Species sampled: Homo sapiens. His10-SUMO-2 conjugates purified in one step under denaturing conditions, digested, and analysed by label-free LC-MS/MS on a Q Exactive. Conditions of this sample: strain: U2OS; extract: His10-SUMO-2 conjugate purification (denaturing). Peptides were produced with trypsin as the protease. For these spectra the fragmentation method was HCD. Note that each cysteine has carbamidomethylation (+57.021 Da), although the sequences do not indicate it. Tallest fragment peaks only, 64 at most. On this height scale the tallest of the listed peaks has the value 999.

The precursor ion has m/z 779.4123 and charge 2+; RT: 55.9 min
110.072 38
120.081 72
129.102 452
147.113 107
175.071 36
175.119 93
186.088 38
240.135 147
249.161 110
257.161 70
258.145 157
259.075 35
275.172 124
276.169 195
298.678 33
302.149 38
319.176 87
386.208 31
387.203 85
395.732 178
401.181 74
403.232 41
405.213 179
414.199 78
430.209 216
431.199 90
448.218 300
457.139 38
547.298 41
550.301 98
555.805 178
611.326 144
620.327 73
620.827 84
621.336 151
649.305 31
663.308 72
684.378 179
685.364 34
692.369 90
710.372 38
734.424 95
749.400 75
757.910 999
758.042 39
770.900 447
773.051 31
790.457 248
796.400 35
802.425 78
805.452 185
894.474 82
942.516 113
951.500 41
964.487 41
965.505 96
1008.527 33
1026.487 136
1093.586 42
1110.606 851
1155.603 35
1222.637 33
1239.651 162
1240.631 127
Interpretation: (carb)-FKEPAHALAFQQK (prob. 99%)
From protein: RNA-binding protein 33 (RBM33, Q96EV2); Position in protein: 1140-1152; Species: Homo sapiens; Measured neutral mass: 1556.810 Da
Fragment matches: 110.07 = imm H, 120.08 = imm F, 129.10 = y1-H2O, 147.11 = y1, 257.16 = y2-H2O, 258.15 = y2-NH3, 275.17 = y2, 302.15 = b2-NH3, 319.18 = b2, 386.21 = y3-NH3, 403.23 = y3, 430.21 = b3-H2O, 448.22 = b3, 547.30 = y10-NH3 2+, 550.30 = y4, 555.81 = y10 2+, 611.33 = y11-H2O 2+, 620.33 = y11 2+, 620.83 = y11 2+ isotope, 621.34 = y5, 684.38 = y12 2+, 734.42 = y6, 770.90 = p-NH3 2+, 805.45 = y7, 942.52 = y8, 1008.53 = b9, 1093.59 = y10-NH3, 1110.61 = y10, 1155.60 = b10, 1239.65 = y11